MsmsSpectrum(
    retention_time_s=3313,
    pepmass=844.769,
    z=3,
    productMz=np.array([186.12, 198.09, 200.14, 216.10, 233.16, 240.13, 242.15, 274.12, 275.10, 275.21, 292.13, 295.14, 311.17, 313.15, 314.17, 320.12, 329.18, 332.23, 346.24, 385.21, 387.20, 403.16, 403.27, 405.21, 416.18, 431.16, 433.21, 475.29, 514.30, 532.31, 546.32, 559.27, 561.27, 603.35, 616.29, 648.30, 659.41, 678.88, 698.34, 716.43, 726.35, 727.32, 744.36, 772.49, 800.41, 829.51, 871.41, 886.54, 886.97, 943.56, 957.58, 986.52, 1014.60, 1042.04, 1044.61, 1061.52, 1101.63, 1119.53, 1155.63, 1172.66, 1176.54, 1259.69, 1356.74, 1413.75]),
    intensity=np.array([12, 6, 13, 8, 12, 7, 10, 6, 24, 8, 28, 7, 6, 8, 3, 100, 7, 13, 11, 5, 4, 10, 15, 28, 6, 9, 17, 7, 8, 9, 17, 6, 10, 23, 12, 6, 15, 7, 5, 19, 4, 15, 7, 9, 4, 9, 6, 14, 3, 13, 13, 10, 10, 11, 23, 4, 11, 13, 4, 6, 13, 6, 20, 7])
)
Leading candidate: NGFIQSLK(+58.01)DDPSQSANLLAEAKK [60%]
Precursor neutral mass: 2531.285 Da
Peaks accounted for:
mz,ion
275.21,y2
295.14,internal PSQ-H2O
311.17,internal IQS-H2O
313.15,internal PSQ
314.17,internal LAE
329.18,internal IQS
346.24,y3
385.21,internal LAEA
475.29,y4
514.30,y10-NH3(2+)
546.32,y5
659.41,y6
678.88,y13(2+)
772.49,y7
886.54,y8
957.58,y9
1042.04,y19-H2O(2+)
1044.61,y10
1061.52,b9
1155.63,y11-NH3
1172.66,y11
1176.54,b10
1259.69,y12
1356.74,y13

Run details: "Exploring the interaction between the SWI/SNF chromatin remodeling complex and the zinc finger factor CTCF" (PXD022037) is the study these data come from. Organism(s): Homo sapiens. Affinity purification mass spectrometry of CTCF immunoprecipitates from a Wilms tumour cell line overexpressing CTCF, to map co-associated SWI/SNF chromatin remodeling complex subunits. Lysates were treated with or without Benzonase to remove DNA/RNA-mediated associations, and an IgG immunoprecipitation served as negative control. Experimental condition: strain: WiT49; material: cell lysate immunoprecipitate; genotype: CTCF overexpression; treatment: anti-CTCF immunoprecipitation; lysate pretreatment: none. The protein sample was treated with trypsin for digestion. Peptides were fragmented with HCD and the spectra were recorded on Q Exactive HF.